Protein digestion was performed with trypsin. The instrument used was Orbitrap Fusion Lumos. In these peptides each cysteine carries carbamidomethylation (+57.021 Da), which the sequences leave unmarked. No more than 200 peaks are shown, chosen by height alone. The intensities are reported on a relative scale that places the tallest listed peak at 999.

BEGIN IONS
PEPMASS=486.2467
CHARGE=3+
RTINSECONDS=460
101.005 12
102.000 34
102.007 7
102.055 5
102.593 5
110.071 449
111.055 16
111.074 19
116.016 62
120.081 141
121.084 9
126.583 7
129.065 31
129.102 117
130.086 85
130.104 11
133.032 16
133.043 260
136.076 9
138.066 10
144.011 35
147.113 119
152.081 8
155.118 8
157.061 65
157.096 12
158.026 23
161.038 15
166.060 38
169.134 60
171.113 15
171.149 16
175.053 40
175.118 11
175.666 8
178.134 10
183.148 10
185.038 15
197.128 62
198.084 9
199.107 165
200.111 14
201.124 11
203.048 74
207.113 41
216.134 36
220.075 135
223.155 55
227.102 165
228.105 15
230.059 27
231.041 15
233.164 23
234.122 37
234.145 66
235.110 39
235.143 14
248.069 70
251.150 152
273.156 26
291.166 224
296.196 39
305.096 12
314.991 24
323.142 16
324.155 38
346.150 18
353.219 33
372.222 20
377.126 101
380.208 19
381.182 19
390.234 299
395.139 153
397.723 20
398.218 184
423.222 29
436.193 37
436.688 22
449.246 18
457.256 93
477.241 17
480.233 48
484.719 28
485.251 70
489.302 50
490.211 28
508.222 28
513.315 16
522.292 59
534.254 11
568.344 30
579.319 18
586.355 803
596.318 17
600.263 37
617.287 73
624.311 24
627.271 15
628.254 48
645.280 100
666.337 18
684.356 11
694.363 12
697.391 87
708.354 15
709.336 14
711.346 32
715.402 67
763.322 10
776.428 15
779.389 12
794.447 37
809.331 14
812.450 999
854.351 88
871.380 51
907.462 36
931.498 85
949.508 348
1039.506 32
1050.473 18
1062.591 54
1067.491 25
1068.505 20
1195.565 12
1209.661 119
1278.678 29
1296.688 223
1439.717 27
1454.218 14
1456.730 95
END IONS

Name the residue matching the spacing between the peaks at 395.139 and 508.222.
It works out to 113.083, which fits leucine or isoleucine (L/I) (residue mass 113.084).

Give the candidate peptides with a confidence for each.
CSFLHPEPVVGSK (confident, 99%)

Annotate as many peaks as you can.
812.450 y8, 586.355 y6, 110.071 imm. H, 949.508 y9, 390.234 y4, 133.043 a1, 291.166 y3, 1296.688 y12, 398.218 y8-NH3++, 199.107 PE-CO internal, 227.102 PE internal, 395.139 b3, 251.150 LH internal, 120.081 imm. F, 220.075 a2, 147.113 y1, 1209.661 y11, 129.102 y1-H2O, 377.126 b3-H2O, 645.280 b5, 1456.730 prec, 697.391 y7-H2O, 130.086 y1-NH3, 931.498 y9-H2O, 617.287 a5, 248.069 b2, 485.251 SFLH internal, 715.402 y7, 234.145 y2, 197.128 PV internal, 169.134 PV-CO internal, 522.292 PEPVV internal, 223.155 LH-CO internal, 1062.591 y10, 871.380 b7, 489.302 y5, 207.113 SF-CO internal, 235.110 SF internal, 296.196 PVV internal, 324.155 PEP internal, 794.447 y8-H2O, 436.193 b7++, 216.134 y2-H2O, 353.219 PVVG internal, 1039.506 a9, 568.344 y6-H2O, 423.222 PEPV internal, 1278.678 y12-H2O, 490.211 b4-H2O, 508.222 b4, 230.059 b2-H2O, 273.156 y3-H2O, 1067.491 b9, 372.222 y4-H2O, 397.723 y8-H2O++, 111.074 imm. H iso1, 323.142 b5++, 228.105 PE internal iso1, 627.271 b5-H2O, 200.111 PE-CO internal iso1, 157.096 VG internal, 534.254 b9++, 130.104 y1-H2O iso1, 121.084 imm. F iso1, 102.055 imm. E